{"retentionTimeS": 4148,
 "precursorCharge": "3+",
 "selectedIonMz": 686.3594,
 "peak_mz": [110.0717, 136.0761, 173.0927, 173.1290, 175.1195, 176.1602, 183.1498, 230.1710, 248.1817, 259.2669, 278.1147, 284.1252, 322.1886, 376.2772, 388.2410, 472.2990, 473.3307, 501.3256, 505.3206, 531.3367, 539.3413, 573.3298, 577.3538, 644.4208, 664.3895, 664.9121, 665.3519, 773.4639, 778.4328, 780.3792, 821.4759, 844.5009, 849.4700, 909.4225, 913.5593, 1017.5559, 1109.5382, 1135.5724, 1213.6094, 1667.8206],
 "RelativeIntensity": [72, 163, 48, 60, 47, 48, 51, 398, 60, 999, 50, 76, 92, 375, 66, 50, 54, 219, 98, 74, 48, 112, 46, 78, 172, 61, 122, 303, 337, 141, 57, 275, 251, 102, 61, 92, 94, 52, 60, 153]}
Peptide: [TMT6plex]-ASIYNAVSLEDC[Carbamidomethyl]EK[TMT6plex]
Match probability: 99%
Other candidates: -
Mods: a TMT 6/10/11-plex tag on the N-terminus, carbamidomethylation on C12 and a TMT 6/10/11-plex tag on K14 | Formula: C83[13C]8H147N19[15N]2O30S | Theoretical neutral mass: 2056.0553 Da | Share of listed intensity explained: 48% | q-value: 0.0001 | From protein: Phosphoserine aminotransferase (serC, P80862) | Position in protein: 333-346 | Protein's organism: Bacillus subtilis | Residues the ladder does not order: A1-S2, S8-L9
Fragment annotation: 136.0761 -> immonium Y; 230.1710 -> intact tag; 376.2772 -> y1; 388.2410 -> b2; 473.3307 -> a3; 501.3256 -> b3; 505.3206 -> y2; 664.3895 -> b4; 665.3519 -> y3; 778.4328 -> b5; 780.3792 -> y4; 821.4759 -> a6; 849.4700 -> b6; 909.4225 -> y5; 1017.5559 -> b8-H2O; 1109.5382 -> y7

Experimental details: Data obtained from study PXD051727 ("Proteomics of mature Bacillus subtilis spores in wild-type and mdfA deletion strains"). organism=Bacillus subtilis PY79. Sample conditions: strain: PY79; material: mature spores; extract: high pH reversed-phase peptide fraction; fraction: 3. The digesting enzyme was trypsin. Measured on Orbitrap Fusion.